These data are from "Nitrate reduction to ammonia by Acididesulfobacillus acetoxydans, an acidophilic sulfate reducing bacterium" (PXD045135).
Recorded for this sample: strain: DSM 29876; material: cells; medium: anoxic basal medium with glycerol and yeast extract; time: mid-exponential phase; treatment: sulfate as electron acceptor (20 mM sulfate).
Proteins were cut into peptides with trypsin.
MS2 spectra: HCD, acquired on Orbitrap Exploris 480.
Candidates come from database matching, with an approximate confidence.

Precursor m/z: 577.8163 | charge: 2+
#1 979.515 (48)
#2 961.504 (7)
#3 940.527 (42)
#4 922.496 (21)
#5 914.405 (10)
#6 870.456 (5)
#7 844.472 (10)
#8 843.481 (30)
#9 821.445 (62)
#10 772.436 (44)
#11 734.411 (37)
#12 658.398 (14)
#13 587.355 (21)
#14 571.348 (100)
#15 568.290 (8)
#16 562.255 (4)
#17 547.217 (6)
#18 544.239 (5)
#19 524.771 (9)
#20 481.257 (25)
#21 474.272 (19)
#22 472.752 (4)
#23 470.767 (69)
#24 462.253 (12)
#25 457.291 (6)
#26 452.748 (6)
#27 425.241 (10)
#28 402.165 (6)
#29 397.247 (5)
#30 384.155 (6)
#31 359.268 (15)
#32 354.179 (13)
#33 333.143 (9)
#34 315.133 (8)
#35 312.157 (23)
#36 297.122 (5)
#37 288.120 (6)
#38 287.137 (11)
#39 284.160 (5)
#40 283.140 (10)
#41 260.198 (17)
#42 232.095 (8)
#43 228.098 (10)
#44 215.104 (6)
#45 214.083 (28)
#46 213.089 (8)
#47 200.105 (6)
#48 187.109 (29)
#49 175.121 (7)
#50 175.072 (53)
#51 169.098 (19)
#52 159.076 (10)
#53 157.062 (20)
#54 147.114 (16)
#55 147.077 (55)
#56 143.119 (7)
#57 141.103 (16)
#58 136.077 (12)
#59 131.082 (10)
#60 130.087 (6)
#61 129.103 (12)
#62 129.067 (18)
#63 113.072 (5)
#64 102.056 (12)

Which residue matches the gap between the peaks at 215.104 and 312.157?
Observed difference: 97.053. Matching residue: proline (P). Residue mass: 97.053.

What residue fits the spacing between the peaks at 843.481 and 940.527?
gap=97.046; residue=proline (P); residue mass=97.053

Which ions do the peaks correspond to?
175.121: y1
474.272: y4
587.355: y5
658.398: y6
772.436: y7
843.481: y8
940.527: y9
470.767: y9^2
215.104: b2
312.157: b3
287.137: y2-NH3
462.253: y9-NH3^2
187.109: a2
284.160: a3
283.140: internal PAN
354.179: internal PANA
102.056: imm E

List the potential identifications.
DVPANALAVER - confident
Probable second peptide in the scan: SSGTSYPDVLK [z=2] - y1 147.114, b2 175.072, b3 232.095, y2 260.198, b4 333.143, y3 359.268, y5 571.348, y6 734.411, y7 821.445, y8 922.496, y9 979.515